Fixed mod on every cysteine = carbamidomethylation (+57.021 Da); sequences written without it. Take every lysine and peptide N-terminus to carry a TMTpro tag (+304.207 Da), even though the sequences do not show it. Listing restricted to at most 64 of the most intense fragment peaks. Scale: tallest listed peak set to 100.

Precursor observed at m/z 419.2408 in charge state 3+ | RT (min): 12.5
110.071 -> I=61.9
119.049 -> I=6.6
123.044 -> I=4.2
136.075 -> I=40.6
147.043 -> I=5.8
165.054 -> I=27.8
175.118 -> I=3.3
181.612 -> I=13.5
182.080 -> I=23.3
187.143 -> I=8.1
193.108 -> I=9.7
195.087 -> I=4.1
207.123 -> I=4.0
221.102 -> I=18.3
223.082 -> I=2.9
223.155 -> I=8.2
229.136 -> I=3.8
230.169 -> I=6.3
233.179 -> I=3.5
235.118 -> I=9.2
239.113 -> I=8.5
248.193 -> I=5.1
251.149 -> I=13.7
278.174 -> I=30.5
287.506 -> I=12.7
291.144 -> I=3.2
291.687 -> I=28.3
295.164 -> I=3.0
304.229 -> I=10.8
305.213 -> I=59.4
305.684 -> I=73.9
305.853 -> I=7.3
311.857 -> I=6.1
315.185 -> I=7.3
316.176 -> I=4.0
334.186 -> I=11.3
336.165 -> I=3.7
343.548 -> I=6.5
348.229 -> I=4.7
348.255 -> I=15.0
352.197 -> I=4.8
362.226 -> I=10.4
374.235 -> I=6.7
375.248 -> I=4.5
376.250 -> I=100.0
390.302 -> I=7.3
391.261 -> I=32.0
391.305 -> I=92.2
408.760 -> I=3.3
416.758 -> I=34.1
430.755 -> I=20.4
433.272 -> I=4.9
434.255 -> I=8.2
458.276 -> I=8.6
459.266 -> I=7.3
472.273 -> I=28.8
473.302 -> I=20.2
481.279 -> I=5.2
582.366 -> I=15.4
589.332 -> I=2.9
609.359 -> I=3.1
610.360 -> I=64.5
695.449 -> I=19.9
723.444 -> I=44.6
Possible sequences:
- APHLHTLY (prob. 99%)
Elemental formula: C53[13C]7H91N13[15N]2O14
Bonds covered: 7 of 7
Protein's organism: Homo sapiens
Measured neutral mass: 1254.701 Da
Specificity: one end was not made by the enzyme
Stretches of unproven order: none
Matched peaks:
376.25	b1
305.68	b3^2+
610.36	b3
110.07	immonium H
305.21	tag ion
723.44	b4
136.08	immonium Y
472.27	b6-18^2+
182.08	y1
430.76	b5^2+
473.30	b2
695.45	a4
221.10	internal-HT-18
582.37	a3
348.26	a1
251.15	internal-HL
334.19	internal-LHT-18
362.23	b4^2+
235.12	internal-PH
239.11	internal-HT
223.16	internal-HL-28
481.28	b6^2+
352.20	internal-LHT
207.12	internal-PH-28
295.16	y2

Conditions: The sample analysed here came from Homo sapiens. The sample: material: Merkel cell carcinoma cells. The proteins underwent trypsin digestion. These are HCD spectra acquired on Orbitrap Eclipse.